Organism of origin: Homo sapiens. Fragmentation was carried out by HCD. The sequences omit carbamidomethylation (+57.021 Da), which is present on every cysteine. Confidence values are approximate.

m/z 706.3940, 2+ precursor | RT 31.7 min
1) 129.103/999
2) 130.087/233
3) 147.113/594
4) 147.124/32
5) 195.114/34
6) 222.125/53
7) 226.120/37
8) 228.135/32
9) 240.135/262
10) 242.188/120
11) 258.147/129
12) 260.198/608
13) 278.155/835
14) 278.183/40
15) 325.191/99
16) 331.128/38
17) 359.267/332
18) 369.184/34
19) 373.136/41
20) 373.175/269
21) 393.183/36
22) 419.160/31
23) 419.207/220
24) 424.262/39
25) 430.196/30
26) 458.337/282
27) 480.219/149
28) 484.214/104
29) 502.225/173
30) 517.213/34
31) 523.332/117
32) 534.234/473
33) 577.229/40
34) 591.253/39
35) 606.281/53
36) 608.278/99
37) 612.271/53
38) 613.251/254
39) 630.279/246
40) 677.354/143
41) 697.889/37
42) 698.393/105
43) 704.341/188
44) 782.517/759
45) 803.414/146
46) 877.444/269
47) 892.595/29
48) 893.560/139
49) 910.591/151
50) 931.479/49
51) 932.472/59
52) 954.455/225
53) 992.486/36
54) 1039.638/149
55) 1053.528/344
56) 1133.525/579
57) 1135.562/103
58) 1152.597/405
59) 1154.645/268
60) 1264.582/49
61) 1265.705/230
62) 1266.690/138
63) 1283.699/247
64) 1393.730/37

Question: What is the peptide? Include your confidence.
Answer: {"KEDEQPQVVVLK": "99%"}

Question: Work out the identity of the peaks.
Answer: 129.103 (y1-18), 130.087 (y1-17), 147.113 (y1), 226.120 (int(QP)), 228.135 (int(QV)), 240.135 (b2-18), 242.188 (y2-18), 258.147 (b2), 260.198 (y2), 325.191 (int(PQV)), 359.267 (y3), 373.136 (int(DEQ)), 373.175 (b3), 458.337 (y4), 484.214 (b4-18), 502.225 (b4), 612.271 (b5-18), 613.251 (b5-17), 630.279 (b5), 697.889 (precursor-17^2+), 782.517 (y7), 893.560 (y8-17), 910.591 (y8), 954.455 (b8), 1053.528 (b9), 1135.562 (b10-17), 1152.597 (b10), 1154.645 (y10), 1283.699 (y11)

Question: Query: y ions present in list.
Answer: y1, y2, y3, y4, y7, y8, y10 and y11.

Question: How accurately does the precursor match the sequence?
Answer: With a calculated m/z of 706.3932, the error comes to +1.1 ppm.

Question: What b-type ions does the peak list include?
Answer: b2, b3, b4, b5, b8, b9 and b10.